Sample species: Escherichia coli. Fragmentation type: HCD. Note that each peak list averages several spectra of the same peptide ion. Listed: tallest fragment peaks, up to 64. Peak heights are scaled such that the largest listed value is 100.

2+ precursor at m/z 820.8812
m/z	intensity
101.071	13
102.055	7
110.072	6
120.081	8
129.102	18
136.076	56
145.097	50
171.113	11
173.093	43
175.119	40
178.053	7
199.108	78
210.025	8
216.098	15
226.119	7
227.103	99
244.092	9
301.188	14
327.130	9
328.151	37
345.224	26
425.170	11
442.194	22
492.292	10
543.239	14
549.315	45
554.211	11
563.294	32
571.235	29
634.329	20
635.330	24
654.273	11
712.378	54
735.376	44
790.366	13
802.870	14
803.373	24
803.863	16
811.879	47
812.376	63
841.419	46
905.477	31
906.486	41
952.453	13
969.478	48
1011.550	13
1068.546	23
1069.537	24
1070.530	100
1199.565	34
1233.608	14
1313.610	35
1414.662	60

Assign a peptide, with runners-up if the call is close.
PETNETQEYGFGLR (prob. 0.99)

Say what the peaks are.
101.071: Imm-Q, 102.055: Imm-E, 120.081: Imm-F, 136.076: Imm-Y, 171.113: internal GL, 175.119: y1, 199.108: a2, 216.098: internal TN, 227.103: b2, 244.092: internal NE, 328.151: b3, 345.224: y3, 425.170: b4-NH3, 442.194: b4, 492.292: y4, 543.239: a5, 549.315: y5, 554.211: b5-NH3, 571.235: b5, 654.273: b6-H2O, 712.378: y6, 811.879: precursor-H2O²⁺, 812.376: precursor-NH3²⁺, 841.419: y7, 952.453: y8-NH3, 969.478: y8, 1070.530: y9, 1199.565: y10, 1313.610: y11, 1414.662: y12

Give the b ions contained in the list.
b2, b3, b4 and b5.